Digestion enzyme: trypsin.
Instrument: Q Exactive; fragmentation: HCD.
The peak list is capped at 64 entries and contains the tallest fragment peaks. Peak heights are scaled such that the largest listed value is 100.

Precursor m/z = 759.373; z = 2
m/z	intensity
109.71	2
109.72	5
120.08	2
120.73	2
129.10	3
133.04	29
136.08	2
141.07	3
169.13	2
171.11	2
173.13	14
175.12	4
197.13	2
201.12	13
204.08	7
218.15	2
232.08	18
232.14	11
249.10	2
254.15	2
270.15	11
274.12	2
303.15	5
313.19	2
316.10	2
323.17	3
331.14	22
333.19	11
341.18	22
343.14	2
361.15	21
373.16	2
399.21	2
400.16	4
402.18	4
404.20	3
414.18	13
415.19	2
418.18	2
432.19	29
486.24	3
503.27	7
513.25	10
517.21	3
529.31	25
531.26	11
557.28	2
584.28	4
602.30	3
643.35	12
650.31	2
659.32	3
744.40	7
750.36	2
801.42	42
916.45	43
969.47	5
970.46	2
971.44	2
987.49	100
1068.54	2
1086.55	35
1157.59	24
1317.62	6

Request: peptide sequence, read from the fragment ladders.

For the precursor at m/z 759.373 in charge state 2+, the neutral mass is 1516.731 Da.

From the C-terminus, the y series, with water plus one proton (19.018) as its origin:
y1 175.12: +156.10 = R
y2 232.14: +57.02 = G
y3 333.19: +101.05 = T
y5 529.31: +196.12 = a gap, perhaps P + V
y6 643.35: +114.04 = N
y7 744.40: +101.05 = T
y8 801.42: +57.02 = G
y9 916.45: +115.03 = D
y10 987.49: +71.04 = A
y11 1086.55: +99.06 = V
y12 1157.59: +71.04 = A
y13 1317.62: +160.03 = C(+57.02)
Gap from the last y ion to MH+: 200.12 = a gap, perhaps L/I + S, or T + V

b ladder, starting at 1.007 for a proton, read from the N-terminus:
b2 201.12: +200.11 = a gap, perhaps L/I + S, or T + V
b3 361.15: +160.03 = C(+57.02)
b4 432.19: +71.04 = A
b5 531.26: +99.07 = V
b6 602.30: +71.04 = A

Putting the steps together: [gap 200.11]C(cam)AVADGTN[gap 196.12]TGR. This is not a full sequence.

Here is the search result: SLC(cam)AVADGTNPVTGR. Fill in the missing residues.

Gap 200.11 -> SL (200.116)
Gap 196.12 -> PV (196.121)
Total: 1516.730 Da calculated, 1516.731 Da from the precursor.

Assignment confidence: 99%
Fragment assignments:
133.04 imm(C(cam))
169.13 internal-PV-CO
171.11 internal-AV
173.13 a2
175.12 y1
197.13 internal-PV
201.12 b2
204.08 internal-C(cam)A-CO
232.08 internal-C(cam)A
232.14 y2
274.12 internal-LC(cam)
331.14 internal-C(cam)AV
333.19 y3
343.14 b3-H2O
361.15 b3
402.18 internal-C(cam)AVA
404.20 a4
414.18 b4-H2O
432.19 b4
513.25 b5-H2O
529.31 y5
531.26 b5
584.28 b6-H2O
602.30 b6
643.35 y6
650.31 y13-H2O^2
659.32 y13^2
744.40 y7
750.36 p-H2O^2
801.42 y8
916.45 y9
969.47 y10-H2O
970.46 y10-NH3
987.49 y10
1068.54 y11-H2O
1086.55 y11
1157.59 y12
1317.62 y13